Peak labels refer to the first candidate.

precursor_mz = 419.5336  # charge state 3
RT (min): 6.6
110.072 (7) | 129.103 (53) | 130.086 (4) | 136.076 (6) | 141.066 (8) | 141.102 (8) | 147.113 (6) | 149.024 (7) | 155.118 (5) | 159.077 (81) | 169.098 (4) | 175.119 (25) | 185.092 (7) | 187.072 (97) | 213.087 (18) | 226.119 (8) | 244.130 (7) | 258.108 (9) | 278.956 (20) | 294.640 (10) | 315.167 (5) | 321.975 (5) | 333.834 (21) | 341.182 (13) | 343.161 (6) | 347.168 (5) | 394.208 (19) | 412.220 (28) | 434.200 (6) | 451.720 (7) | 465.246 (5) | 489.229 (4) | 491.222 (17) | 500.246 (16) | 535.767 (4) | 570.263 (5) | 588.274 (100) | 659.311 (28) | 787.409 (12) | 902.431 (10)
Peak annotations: 588.274 = y6+, 187.072 = b2+, 159.077 = a2+, 659.311 = y7+, 412.220 = APDK internal, 175.119 = y1+, 333.834 = y10+++, 394.208 = y8++, 213.087 = PD internal, 491.222 = y5+, 500.246 = y10++, 341.182 = PDK internal, 787.409 = y8+, 902.431 = y9+, 294.640 = y6++, 258.108 = b3+, 141.102 = AP-CO internal, 226.119 = APG internal, 244.130 = DK internal, 451.720 = y9++, 185.092 = PD-CO internal, 434.200 = y4+, 570.263 = y6-H2O+, 347.168 = y3+, 315.167 = DKA internal, 535.767 = y11++, 169.098 = AP internal
Candidate peptides:
#1 N[+0.9840]AAPDKAPGSGDR	99%
PTMs: deamidation on N1; Chemical formula: C50H81N17O21; Calculated mass: 1255.5793 Da; Error: -0.3 ppm; Share of listed intensity explained: 81%

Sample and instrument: Taxon: Homo sapiens. Experimental condition: material: ejaculated spermatozoa. The sample was digested using trypsin. Ions fragmented via HCD.